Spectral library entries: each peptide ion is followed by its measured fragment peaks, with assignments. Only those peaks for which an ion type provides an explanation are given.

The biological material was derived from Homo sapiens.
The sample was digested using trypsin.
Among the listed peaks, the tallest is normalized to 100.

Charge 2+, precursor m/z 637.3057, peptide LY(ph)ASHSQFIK
```text
m/z 329.13 intensidad 1 (a2)
m/z 357.12 intensidad 3 (b2)
m/z 363.17 intensidad 1 (internal SQF)
m/z 380.21 intensidad 1 (y6++)
m/z 407.27 intensidad 1 (y3)
m/z 425.67 intensidad 1 (b7-NH3++)
m/z 428.16 intensidad 3 (b3)
m/z 434.17 intensidad 3 (b7++)
m/z 459.24 intensidad 2 (y8++)
m/z 507.71 intensidad 3 (b8++)
m/z 515.19 intensidad 1 (b4)
m/z 535.33 intensidad 2 (y4)
m/z 564.26 intensidad 1 (b9++)
m/z 580.76 intensidad 4 (y9++)
m/z 622.35 intensidad 9 (y5)
m/z 624.25 intensidad 2 (a5)
m/z 628.80 intensidad 5 (precursor-NH3++)
m/z 652.26 intensidad 2 (b5)
m/z 739.28 intensidad 2 (b6)
m/z 759.41 intensidad 4 (y6)
m/z 846.44 intensidad 3 (y7)
m/z 917.48 intensidad 8 (y8)
m/z 1014.42 intensidad 3 (b8)
m/z 1099.50 intensidad 1 (a9)
m/z 1127.48 intensidad 4 (b9)
m/z 1160.50 intensidad 2 (y9)
m/z 1273.60 intensidad 100 (precursor)
```
Estimated confidence: firm, 99%

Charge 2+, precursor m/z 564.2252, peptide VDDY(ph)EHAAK
```text
m/z 289.19 intensidad 6 (y3)
m/z 330.13 intensidad 4 (b3)
m/z 399.67 intensidad 2 (y6++)
m/z 426.25 intensidad 3 (y4)
m/z 457.18 intensidad 6 (y7++)
m/z 555.22 intensidad 4 (precursor-H2O++)
m/z 555.29 intensidad 12 (y5)
m/z 573.16 intensidad 5 (b4)
m/z 603.13 intensidad 3 (internal DDY(ph)E)
m/z 625.17 intensidad 5 (internal DY(ph)EH)
m/z 798.32 intensidad 10 (y6)
m/z 839.26 intensidad 4 (b6)
m/z 895.33 intensidad 4 (y7-H2O)
m/z 910.30 intensidad 5 (b7)
m/z 911.30 intensidad 5 (b7 M+1)
m/z 913.35 intensidad 55 (y7)
m/z 981.35 intensidad 5 (b8)
m/z 1028.37 intensidad 100 (y8)
```
Estimated confidence: firm, 99%